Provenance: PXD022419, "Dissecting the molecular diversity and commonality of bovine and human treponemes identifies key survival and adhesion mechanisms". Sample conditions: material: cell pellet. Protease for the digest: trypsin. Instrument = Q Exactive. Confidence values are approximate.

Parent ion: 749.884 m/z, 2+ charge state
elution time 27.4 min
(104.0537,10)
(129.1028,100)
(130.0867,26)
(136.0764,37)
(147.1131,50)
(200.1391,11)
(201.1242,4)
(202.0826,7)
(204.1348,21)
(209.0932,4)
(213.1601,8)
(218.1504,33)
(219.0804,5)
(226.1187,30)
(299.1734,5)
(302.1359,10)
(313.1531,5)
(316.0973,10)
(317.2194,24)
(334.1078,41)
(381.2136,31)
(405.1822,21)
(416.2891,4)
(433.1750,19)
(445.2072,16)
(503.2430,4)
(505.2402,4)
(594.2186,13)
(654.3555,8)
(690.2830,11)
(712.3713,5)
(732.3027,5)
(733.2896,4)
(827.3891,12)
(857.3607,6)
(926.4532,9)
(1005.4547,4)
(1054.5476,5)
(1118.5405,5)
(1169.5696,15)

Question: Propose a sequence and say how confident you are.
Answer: SNKDKVDMSIYAK (99%)

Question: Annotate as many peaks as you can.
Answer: 129.10 y1-H2O | 147.11 y1 | 334.11 int DMS | 136.08 Imm-Y | 218.15 y2 | 381.21 y3 | 130.09 y1-NH3 | 433.18 int VDMS | 445.21 b4 | 1169.57 y10 | 827.39 y7 | 200.14 y2-H2O | 104.05 Imm-M | 316.10 int DMS-H2O | 926.45 y8 | 654.36 b6-H2O | 202.08 b2 | 1118.54 b10 | 313.15 b3-NH3 | 219.08 int MS | 712.37 y6 | 1054.55 y9 | 503.24 b9 2+ | 1005.45 b9 | 201.12 y2-NH3

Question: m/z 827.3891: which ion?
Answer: The peak at m/z 827.3891 comes from y7, that is, the last 7 residues (DMSIYAK), charge 1+.

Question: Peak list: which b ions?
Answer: b2, b4, b9 and b10.

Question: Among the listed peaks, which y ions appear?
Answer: y1, y2, y3, y6, y7, y8, y9 and y10.

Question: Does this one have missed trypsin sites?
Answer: 2 altogether: after K3 and K5.